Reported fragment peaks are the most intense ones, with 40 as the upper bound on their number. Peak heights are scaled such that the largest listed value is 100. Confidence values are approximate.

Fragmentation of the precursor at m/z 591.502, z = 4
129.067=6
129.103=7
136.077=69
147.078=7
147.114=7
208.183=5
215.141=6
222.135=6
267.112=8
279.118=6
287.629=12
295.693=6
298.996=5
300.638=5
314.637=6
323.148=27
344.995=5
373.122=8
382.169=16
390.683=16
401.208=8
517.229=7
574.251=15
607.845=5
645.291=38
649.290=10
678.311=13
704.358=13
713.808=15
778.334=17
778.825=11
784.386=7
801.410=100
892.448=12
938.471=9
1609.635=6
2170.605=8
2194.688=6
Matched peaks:
| m/z | ion |
|---|---|
| 129.067 | b(2) |
| 136.077 | Imm-Y |
| 147.078 | y(1) |
| 267.112 | int. EH |
| 279.118 | b(6)-NH3²⁺ |
| 287.629 | b(6)²⁺ |
| 314.637 | b(7)-NH3²⁺ |
| 323.148 | b(7)²⁺ |
| 401.208 | y(7)²⁺ |
| 574.251 | b(6) |
| 645.291 | b(7) |
| 649.290 | y(11)²⁺ |
| 704.358 | y(6) |
| 713.808 | y(12)²⁺ |
| 778.334 | y(13)²⁺ |
| 784.386 | y(7)-NH3 |
| 801.410 | y(7) |
| 938.471 | y(8) |
Peptide call: GAHHGNAYEEDDEHPGMNRVQ
Est. probability: 0.99
Monoisotopic mass: 2361.9781 Da | Matched intensity: 70% | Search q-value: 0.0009 | Protein: DnaJ homolog subfamily A member 1 (LOC113500490, A0A7E5W8U8) | Protein positions: 380-400 | Neutral mass: 2361.979 Da | Peptide ends: one end was not made by the enzyme

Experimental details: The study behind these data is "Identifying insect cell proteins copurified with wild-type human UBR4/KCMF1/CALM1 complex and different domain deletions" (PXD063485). The sample was obtained from Trichoplusia ni. Recorded for this sample: strain: High Five cells; material: purified recombinant human UBR4/KCMF1/CALM1 complex with copurified insect proteins; extract: HisTrap affinity and size-exclusion purification. Proteins were digested with trypsin. How were the spectra acquired? On Orbitrap Exploris 480, using HCD.